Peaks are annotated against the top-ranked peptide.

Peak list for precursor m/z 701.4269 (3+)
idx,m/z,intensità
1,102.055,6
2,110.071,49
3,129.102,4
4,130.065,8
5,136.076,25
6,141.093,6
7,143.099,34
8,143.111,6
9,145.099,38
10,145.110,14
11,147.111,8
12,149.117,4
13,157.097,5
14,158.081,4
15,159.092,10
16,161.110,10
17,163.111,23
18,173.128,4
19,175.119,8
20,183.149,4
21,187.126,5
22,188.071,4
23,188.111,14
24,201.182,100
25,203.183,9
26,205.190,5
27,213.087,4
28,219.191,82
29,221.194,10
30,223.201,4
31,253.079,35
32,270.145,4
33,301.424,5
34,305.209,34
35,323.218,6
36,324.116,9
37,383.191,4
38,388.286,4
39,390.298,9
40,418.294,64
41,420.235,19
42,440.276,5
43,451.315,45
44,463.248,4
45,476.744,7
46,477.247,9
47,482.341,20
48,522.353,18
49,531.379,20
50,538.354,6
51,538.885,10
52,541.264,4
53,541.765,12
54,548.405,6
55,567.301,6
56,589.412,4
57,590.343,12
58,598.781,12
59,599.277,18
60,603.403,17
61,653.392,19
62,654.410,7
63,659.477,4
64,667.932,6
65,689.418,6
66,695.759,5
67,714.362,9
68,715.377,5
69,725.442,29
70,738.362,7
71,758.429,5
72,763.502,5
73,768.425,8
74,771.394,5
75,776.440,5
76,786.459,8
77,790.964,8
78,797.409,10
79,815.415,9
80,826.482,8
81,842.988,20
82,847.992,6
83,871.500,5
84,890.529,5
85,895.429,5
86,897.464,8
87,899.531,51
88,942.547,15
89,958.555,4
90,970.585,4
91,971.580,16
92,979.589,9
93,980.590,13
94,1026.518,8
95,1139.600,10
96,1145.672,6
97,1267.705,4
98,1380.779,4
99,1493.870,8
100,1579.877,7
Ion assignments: {"y1": 451.315, "y2": 522.353, "y3": 653.392, "y4": 768.425, "y5": 897.464, "y6": 1026.518, "y7": 1139.600, "y8++": 786.459, "y9++": 842.988, "b1": 418.294, "b2": 531.379, "b3++": 482.341, "b4++": 538.885, "b5++": 603.403, "b6++": 667.932, "b7++": 725.442, "b8++": 790.964, "b9++": 826.482, "a1": 390.298, "precursor-NH3+++": 695.759, "int(IK[iTRAQ8plex]L)": 659.477, "E immonium": 102.055}
Proposed sequence: [iTRAQ8plex]-IIK[iTRAQ8plex]LEEDMAK[iTRAQ8plex]
Match probability: 99%
Modified residues: an iTRAQ 8-plex tag on the N-terminus, an iTRAQ 8-plex tag on K3 and an iTRAQ 8-plex tag on K10 | Mass error: +0.2 ppm | Matched intensity: 27% | Backbone bonds with an ion: 9 of 9 | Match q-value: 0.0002 | Measured neutral mass: 2101.259 Da | Order not shown by the fragments: none

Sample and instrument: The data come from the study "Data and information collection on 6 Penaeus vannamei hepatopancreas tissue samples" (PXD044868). Biological source: Penaeus vannamei. Conditions of this sample: material: hepatopancreas; treatment: white spot syndrome virus infection; time: 12 h post infection. Protein digestion was performed with trypsin. For these measurements the instrument was Q Exactive HF.